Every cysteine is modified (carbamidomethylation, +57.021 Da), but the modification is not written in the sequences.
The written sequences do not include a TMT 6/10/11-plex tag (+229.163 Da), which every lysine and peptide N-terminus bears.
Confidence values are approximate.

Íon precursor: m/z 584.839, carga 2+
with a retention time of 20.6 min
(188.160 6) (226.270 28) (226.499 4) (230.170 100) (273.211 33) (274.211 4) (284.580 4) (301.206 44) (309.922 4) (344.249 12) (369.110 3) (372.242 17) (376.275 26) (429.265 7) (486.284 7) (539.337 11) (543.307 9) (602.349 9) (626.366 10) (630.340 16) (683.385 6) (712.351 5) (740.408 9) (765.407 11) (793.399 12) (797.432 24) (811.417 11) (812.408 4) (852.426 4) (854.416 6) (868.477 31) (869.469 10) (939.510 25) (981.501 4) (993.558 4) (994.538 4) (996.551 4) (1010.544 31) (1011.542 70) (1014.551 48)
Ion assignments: 230.170 is whole tag, 273.211 is a1, 301.206 is b1, 344.249 is a2, 372.242 is b2, 376.275 is y1, 429.265 is b3, 486.284 is b4, 539.337 is y2, 543.307 is b5, 626.366 is y3, 630.340 is b6, 683.385 is y4, 740.408 is y5, 765.407 is a7, 793.399 is b7, 797.432 is y6, 868.477 is y7
Best candidate: AAGGGSYK
Assignment confidence: 0.99
Elemental formula: C46[13C]8H87N11[15N]2O15 | Share of listed intensity explained: 57% | Backbone bonds with an ion: 7 of 7 | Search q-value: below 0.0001 | Protein: ATP-dependent RNA helicase DDX1 (DDX1, Q92499) | Species: Homo sapiens | Precursor neutral mass: 1167.663 Da | Order not fixed by the main ion series: none

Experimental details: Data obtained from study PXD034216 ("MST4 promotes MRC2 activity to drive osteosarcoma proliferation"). Derived from Homo sapiens. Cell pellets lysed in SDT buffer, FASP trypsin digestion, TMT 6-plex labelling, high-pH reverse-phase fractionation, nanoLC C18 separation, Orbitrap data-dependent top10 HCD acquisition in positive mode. Sample details: strain: SaOS-2; material: osteosarcoma cells; tmt mix: MST4 overexpression and empty vector control, three replicates each. Digest: trypsin. Tandem mass spectra were obtained on Orbitrap Fusion by means of HCD fragmentation.